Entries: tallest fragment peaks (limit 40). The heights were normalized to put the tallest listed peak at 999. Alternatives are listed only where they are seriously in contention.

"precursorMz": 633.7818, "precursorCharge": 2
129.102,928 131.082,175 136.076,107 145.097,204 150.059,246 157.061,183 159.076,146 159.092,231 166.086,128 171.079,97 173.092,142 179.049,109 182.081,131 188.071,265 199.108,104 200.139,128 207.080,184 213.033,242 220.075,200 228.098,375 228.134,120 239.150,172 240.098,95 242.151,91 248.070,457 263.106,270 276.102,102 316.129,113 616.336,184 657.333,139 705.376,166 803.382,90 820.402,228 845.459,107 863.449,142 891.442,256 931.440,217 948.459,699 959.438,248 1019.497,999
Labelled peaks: 150.06 is y1 +M, 207.08 is y2 +G, 705.38 is y6, 820.40 is y7 +D, 891.44 is y8 +A, 948.46 is y9 +G, 1019.50 is y10 +A, 248.07 is b2 +SC(+57.02), 959.44 is b9, 803.38 is y7-NH3, 931.44 is y9-NH3, 220.08 is a2, 131.08 is internal TG-CO, 159.08 is internal TG, 242.15 is internal LQ
Interpretation: SC(+57.02)AGADRLQTGM - 99%
PTMs: carbamidomethylation on C2 | Error: -0.2 ppm | Protein: Large ribosomal subunit protein uL16 (rpl-10L, Q09533) | Protein positions: 104-115 | Organism: Caenorhabditis elegans | Specificity: one end was not made by the enzyme

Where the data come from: Origin (species): Caenorhabditis elegans. Sample details: strain: syp-4::ha(ie29); gfp::cosa-1(meIs8); genotype: HA-tagged SYP-4, GFP-tagged COSA-1; material: meiotic nuclei from germline; time: young adult (48 hours after L1); medium: peptone-enriched nematode growth medium with E. coli OP50; treatment: bait: anti-HA antibody (SYP-4::HA); extract: anti-HA immunoprecipitation, in-gel digestion. Protease: chymotrypsin.